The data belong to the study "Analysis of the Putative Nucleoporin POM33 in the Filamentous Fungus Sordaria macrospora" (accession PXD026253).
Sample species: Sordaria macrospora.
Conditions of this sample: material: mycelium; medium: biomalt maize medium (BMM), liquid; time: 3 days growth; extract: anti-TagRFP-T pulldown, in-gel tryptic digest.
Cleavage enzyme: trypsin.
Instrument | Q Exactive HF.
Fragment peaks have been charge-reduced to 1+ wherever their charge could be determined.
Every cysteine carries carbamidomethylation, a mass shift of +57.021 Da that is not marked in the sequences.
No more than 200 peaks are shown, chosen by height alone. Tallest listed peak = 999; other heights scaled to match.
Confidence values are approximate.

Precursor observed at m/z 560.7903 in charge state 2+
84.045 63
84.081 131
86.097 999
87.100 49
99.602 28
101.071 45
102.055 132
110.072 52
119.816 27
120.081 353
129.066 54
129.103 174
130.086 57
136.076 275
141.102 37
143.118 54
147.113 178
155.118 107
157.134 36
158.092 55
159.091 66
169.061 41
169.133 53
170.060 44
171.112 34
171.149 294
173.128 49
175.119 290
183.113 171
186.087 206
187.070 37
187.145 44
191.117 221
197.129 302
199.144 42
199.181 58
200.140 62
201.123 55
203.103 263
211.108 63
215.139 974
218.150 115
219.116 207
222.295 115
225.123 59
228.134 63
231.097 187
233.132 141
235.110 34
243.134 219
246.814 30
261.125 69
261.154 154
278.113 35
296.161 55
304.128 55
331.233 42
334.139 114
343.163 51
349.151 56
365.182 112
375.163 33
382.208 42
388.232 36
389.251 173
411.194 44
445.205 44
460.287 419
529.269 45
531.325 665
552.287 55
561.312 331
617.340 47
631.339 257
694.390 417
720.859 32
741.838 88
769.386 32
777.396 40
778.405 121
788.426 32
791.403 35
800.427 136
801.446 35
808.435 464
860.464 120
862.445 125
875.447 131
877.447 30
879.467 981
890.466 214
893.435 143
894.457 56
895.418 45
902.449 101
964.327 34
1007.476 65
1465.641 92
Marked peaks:
  84.045 imm(Q-NH3)
  84.081 imm(K-NH3)
  86.097 imm(L/I)
  87.100 imm(L/I) M+1
  101.071 imm(Q)
  120.081 imm(F)
  129.103 y1-H2O
  130.086 y1-NH3
  147.113 y1
  200.140 a2
  201.123 y2-NH3
  211.108 b2-NH3
  218.150 y2
  228.134 b2
  331.233 y3
  343.163 b3
  631.339 y6
  778.405 y7
  893.435 y8
  1007.476 y9
Candidate sequences:
1. LNDFGDQLAK (highly likely, 90%)
Chemical formula: C49H77N13O17
Precursor error: +8.9 ppm
Explained intensity: 22%
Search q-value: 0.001
Protein's organism: Sordaria macrospora
Precursor neutral mass: 1119.566 Da
Order not shown by the fragments: G5-Q7